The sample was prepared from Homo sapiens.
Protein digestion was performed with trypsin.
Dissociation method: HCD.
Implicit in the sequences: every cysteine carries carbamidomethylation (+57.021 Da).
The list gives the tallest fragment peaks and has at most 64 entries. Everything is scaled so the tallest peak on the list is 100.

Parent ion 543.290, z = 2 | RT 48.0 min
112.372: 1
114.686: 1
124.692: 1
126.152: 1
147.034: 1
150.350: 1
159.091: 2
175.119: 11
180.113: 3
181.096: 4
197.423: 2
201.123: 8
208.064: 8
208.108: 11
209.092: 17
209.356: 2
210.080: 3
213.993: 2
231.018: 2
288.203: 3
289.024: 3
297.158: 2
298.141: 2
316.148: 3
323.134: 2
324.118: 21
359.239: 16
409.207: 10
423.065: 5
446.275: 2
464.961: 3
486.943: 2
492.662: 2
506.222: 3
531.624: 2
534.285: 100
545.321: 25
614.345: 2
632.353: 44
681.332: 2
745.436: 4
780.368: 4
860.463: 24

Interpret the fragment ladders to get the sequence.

The precursor ion (m/z 543.290, charge 2+) has a neutral mass of 1084.565 Da.

The y series is read from the C-terminus and starts from water plus a proton (19.018):
y1 175.119: +156.101 = R
y2 288.203: +113.084 = L/I
y3 359.239: +71.036 = A
y4 545.321: +186.082 = W
y5 632.353: +87.032 = S
y6 745.436: +113.083 = L/I
y7 860.463: +115.027 = D
Going from the last y ion to the whole peptide (MH+): 225.11 = a gap (could be P + Q, in either order)

So far the sequence reads <gap 225.11>DLSWALR, with masses in place of the unread parts. Read L as L or I.

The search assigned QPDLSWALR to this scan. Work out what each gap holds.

225.11 = QP (calculated 225.111)
Total: 1084.567 Da calculated, 1084.565 Da from the precursor.

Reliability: 99%
Peak labels:
ion	m/z
imm(W)	159.091
y1	175.119
LS internal	201.123
b2-H2O	208.108
b2-NH3	209.092
y2	288.203
DLS-H2O internal	298.141
DLS internal	316.148
b3-H2O	323.134
b3-NH3	324.118
y3	359.239
p-H2O^2	534.285
y4	545.321
y5-H2O	614.345
y5	632.353
y6	745.436
b7-H2O	780.368
y7	860.463